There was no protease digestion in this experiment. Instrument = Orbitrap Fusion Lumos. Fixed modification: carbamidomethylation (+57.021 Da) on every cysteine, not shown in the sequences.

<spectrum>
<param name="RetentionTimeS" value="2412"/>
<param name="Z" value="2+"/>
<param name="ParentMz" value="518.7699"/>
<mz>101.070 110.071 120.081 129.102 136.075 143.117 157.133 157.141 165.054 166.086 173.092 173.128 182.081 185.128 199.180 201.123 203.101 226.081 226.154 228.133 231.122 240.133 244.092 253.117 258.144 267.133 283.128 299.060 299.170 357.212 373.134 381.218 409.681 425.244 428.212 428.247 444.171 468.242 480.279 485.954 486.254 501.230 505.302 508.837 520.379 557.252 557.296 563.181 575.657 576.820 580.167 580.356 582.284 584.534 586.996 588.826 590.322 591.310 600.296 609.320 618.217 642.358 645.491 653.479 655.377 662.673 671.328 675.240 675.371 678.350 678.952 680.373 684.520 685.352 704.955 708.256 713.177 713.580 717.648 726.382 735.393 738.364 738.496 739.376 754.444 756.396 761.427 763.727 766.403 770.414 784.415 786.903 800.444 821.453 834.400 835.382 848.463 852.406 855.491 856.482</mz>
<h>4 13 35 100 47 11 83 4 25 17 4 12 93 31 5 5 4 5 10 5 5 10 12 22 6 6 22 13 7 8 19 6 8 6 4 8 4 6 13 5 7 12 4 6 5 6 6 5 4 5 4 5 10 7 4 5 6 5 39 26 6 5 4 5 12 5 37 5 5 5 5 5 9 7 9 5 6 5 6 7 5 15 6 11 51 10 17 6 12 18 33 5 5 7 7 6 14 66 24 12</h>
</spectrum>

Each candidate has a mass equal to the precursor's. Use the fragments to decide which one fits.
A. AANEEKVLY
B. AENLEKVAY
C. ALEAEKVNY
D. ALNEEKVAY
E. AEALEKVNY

(D)
The b and y ions that match come to 1 for A, 8 for B, 4 for C, 12 for D and 2 for E.

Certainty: near certain, 99%
Ion assignments: [(182.081, "y1+"), (157.133, "a2+"), (852.406, "y7+"), (136.075, "Y immonium"), (784.415, "b7+"), (185.128, "b2+"), (609.320, "y5+"), (253.117, "y2+"), (373.134, "int(NEE)"), (738.364, "y6+"), (480.279, "y4+"), (501.230, "int(NEEK)"), (766.403, "b7-H2O+"), (357.212, "int(EKV)"), (428.247, "int(EKVA)"), (685.352, "b6+"), (299.170, "b3+"), (834.400, "y7-H2O+"), (486.254, "int(EEKV)"), (557.252, "b5+"), (835.382, "y7-NH3+"), (591.310, "y5-H2O+"), (428.212, "b4+")]